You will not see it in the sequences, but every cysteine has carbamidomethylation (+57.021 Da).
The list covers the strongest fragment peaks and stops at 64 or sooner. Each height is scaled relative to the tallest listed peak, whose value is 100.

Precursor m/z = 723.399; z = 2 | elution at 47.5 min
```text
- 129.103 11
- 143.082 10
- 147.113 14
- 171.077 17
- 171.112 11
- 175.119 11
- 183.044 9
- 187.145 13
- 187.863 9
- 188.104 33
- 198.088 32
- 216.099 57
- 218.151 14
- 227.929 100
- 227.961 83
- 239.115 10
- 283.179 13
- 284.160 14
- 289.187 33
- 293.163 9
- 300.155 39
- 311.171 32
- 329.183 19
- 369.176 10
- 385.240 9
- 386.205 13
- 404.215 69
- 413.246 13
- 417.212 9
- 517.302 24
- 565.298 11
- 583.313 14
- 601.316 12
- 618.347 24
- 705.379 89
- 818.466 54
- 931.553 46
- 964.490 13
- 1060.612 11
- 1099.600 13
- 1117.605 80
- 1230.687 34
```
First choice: NTLGELISTLN[+0.9840]AAK
ID confidence: 99%
Backbone bonds with an ion: 12 of 13; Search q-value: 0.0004; Taxon: Heterocephalus glaber; Measured neutral mass: 1444.783 Da; Residues the ladder does not order: N1-T2
Matched peaks: y(1) (147.113); y(2) (218.151); y(3) (289.187); y(4) (404.215); y(5) (517.302); y(6) (618.347); y(7) (705.379); y(8) (818.466); y(9) (931.553); y(11) (1117.605); y(12) (1230.687); b(2) (216.099); b(3) (329.183); b(4) (386.205); y(1)-H2O (129.103); y(6)-NH3 (601.316); y(11)-H2O (1099.600); b(2)-H2O (198.088); b(3)-H2O (311.171); b(4)-NH3 (369.176); a(2) (188.104); int. AA (143.082); int. LG (171.112); int. LGE (300.155)

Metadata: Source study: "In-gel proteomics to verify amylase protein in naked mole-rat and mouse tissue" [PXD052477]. The study's record names Mus musculus and Heterocephalus glaber. Sample conditions: extract: in-gel tryptic digest. Proteins were subjected to digestion with trypsin. These are HCD spectra acquired on Orbitrap Exploris 480.